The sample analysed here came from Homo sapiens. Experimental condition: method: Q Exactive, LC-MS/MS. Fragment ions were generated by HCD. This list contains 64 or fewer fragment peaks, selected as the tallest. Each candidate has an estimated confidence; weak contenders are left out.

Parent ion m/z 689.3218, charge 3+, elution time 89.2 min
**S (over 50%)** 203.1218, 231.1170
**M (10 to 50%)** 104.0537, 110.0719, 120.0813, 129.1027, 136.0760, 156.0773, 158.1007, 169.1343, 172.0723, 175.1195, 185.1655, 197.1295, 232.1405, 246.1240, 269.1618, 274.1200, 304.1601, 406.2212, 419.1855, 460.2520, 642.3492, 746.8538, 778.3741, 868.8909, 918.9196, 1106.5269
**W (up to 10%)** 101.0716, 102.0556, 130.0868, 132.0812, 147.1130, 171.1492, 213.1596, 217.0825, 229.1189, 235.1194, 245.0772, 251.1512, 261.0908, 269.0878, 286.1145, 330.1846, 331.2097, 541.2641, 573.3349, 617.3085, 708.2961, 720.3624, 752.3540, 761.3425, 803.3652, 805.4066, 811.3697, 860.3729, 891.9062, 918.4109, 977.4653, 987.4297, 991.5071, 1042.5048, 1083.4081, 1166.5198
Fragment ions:
101.0716: Imm-Q
102.0556: Imm-E
104.0537: Imm-M
110.0719: Imm-H
136.0760: Imm-Y
156.0773: y1
203.1218: a2
217.0825: N[Deamidated]E-CO internal
231.1170: b2
245.0772: N[Deamidated]E internal
251.1512: y2-H2O
269.1618: y2
330.1846: b3
406.2212: y3
617.3085: y11 2+
642.3492: y5
746.8538: y14 2+
805.4066: y6
811.3697: y15 2+
860.3729: y16-NH3 2+
868.8909: y16 2+
918.4109: y17 2+
918.9196: y17 2+ isotope
991.5071: y8
Possible identities:
1. MVVN[Deamidated]EGSDGGQSVYHVHLH (0.99)
Mods: deamidation on N4
Bonds covered: 11 of 18
Protein's organism: Homo sapiens
Order not fixed by the main ion series: M1-V2, G6-D8, G9-Q11, S12-V13, H15-V16